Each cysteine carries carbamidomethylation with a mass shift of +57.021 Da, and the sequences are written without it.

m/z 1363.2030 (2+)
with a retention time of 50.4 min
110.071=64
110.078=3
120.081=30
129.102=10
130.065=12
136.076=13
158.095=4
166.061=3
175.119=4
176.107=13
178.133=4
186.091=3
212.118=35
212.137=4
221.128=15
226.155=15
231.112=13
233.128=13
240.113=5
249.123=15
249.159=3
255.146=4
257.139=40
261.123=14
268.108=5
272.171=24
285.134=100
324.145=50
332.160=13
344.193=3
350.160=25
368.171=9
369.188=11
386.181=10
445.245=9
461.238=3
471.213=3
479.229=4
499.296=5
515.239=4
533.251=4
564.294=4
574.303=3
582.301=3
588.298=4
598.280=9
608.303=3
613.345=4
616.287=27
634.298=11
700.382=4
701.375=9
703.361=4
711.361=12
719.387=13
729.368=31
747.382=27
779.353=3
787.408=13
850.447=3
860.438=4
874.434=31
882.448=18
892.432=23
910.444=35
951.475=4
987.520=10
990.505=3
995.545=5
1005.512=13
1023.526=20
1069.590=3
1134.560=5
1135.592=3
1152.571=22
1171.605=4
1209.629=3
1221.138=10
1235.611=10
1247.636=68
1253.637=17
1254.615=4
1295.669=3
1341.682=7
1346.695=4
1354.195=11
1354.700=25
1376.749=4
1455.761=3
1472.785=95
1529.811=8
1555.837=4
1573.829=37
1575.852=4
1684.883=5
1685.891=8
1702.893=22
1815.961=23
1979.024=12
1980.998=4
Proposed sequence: HFTFTLYLETPKPYISSSNLNPR (high)
Monoisotopic mass: 2724.3912 Da
Intensity explained: 72%
Bonds covered: 17 of 22
Source protein: Pregnancy-specific beta-1-glycoprotein 9 (PSG9, Q00887)
Location: 137-159
Order not fixed by the main ion series: H1-F2, P11-K12, P13-Y14, L20-N21
Peak identities: 110.071 imm H, 120.081 imm F, 136.076 imm Y, 175.119 y(1)+, 221.128 int(FT-CO), 226.155 int(PK), 231.112 int(FT-H2O), 233.128 int(PY-CO), 249.123 int(FT), 255.146 y(2)-NH3+, 257.139 a(2)+, 261.123 int(PY), 272.171 y(2)+, 285.134 b(2)+, 368.171 b(3)-H2O+, 369.188 y(3)-NH3+, 386.181 b(3)+, 461.238 int(PYIS), 499.296 y(4)+, 515.239 b(4)-H2O+, 533.251 b(4)+, 613.345 y(5)+, 616.287 b(5)-H2O+, 634.298 b(5)+, 719.387 a(6)+, 729.368 b(6)-H2O+, 747.382 b(6)+, 787.408 y(7)+, 874.434 y(8)+, 882.448 a(7)+, 892.432 b(7)-H2O+, 910.444 b(7)+, 987.520 y(9)+, 1005.512 b(8)-H2O+, 1023.526 b(8)+, 1134.560 b(9)-H2O+, 1152.571 b(9)+, 1221.138 y(21)++, 1235.611 b(10)-H2O+, 1247.636 y(11)+, 1354.195 p-H2O++, 1354.700 p-NH3++, 1455.761 y(13)-NH3+, 1472.785 y(13)+, 1573.829 y(14)+, 1815.961 y(16)+, 1979.024 y(17)+

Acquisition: Sample organism: Homo sapiens. Digestion enzyme: trypsin. The spectra were recorded with HCD fragmentation.